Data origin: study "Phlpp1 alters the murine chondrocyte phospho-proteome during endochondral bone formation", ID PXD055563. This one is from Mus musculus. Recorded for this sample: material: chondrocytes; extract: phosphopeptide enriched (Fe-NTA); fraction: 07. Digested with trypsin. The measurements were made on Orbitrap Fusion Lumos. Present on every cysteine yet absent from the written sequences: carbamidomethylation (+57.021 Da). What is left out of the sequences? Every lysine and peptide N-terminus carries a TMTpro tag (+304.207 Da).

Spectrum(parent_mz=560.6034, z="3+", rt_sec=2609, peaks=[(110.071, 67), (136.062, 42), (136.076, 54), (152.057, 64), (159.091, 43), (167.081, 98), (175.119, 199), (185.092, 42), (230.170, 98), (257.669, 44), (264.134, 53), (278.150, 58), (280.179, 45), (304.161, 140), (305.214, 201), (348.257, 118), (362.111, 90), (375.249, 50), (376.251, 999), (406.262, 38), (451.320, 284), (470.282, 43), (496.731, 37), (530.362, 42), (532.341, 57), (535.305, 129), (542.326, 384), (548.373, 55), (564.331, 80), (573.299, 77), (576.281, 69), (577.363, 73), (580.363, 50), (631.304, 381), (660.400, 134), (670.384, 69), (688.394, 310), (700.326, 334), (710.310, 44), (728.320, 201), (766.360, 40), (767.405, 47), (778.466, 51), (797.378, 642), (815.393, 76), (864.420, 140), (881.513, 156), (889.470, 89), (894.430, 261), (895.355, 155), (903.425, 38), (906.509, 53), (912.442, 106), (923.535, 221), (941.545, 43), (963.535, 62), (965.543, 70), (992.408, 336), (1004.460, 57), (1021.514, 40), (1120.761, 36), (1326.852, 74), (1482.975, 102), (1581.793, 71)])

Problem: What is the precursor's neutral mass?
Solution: It is 1678.788 Da, since (m/z − 1.00728) × 3 gives that value.

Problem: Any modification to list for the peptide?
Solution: Yes, the peptide carries phosphorylation on S7.

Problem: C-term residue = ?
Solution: Arginine (R)

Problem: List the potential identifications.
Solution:
* APSQPPS(ph)PTEER - 99%

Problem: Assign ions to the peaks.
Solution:
- 175.12: y_1
- 304.16: y_2
- 631.30: y_5
- 895.36: y_7
- 992.41: y_8
- 376.25: b_1
- 688.39: b_4
- 700.33: y_6-H3PO4
- 797.38: y_7-H3PO4
- 894.43: y_8-H3PO4
- 542.33: b_3-H2O
- 670.38: b_4-H2O
- 348.26: a_1
- 532.34: a_3
- 660.40: a_4
- 167.08: internal PS-H2O
- 185.09: internal PS
- 362.11: internal PPS(ph)
- 305.21: cleaved tag